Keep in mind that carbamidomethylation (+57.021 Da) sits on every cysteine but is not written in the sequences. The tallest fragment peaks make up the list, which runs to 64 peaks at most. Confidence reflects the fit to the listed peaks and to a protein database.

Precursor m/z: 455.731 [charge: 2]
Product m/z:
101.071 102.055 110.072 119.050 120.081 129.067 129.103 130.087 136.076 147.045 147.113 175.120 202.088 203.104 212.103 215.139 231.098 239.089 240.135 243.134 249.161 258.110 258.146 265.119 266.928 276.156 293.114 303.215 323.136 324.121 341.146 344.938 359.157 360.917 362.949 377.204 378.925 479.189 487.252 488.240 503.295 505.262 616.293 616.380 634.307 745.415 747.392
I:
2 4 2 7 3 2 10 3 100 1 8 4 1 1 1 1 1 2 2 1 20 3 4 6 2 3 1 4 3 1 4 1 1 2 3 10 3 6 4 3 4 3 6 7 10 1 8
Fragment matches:
- y1 +K, 147.113
- y2 +E, 276.156
- y3 +T, 377.204
- y4 +Q, 505.262
- y5 +E, 634.307
- y6 +L, 747.392
- y1-H2O, 129.103
- y1-NH3, 130.087
- y2-H2O, 258.146
- y4-H2O, 487.252
- y4-NH3, 488.240
- y5-H2O, 616.293
- a2, 249.161
- internal-TE-CO, 203.104
- internal-LE-CO, 215.139
- internal-TE, 231.098
- internal-LE, 243.134
- internal-EQ, 258.110
- internal-EQT-H2O, 341.146
- internal-EQT, 359.157
- imm(Q), 101.071
- imm(E), 102.055
- imm(Y), 136.076
Plausible peptides:
* YLEQTEK, probability 0.99
PTMs: none
Formula: C40H63N9O15
Calculated mass: 909.4444 Da
Bond coverage: 6 of 6
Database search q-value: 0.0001
From protein: Pyridine nucleotide-disulfide oxidoreductase (FUT82_09305, A0A0B7GWH3)
Protein positions: 71-77
Observed mass: 909.447 Da

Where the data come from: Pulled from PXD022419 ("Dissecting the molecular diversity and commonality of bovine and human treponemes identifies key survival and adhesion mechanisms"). Conditions of this sample: material: cell pellet. Protease used: trypsin. Spectra from Q Exactive.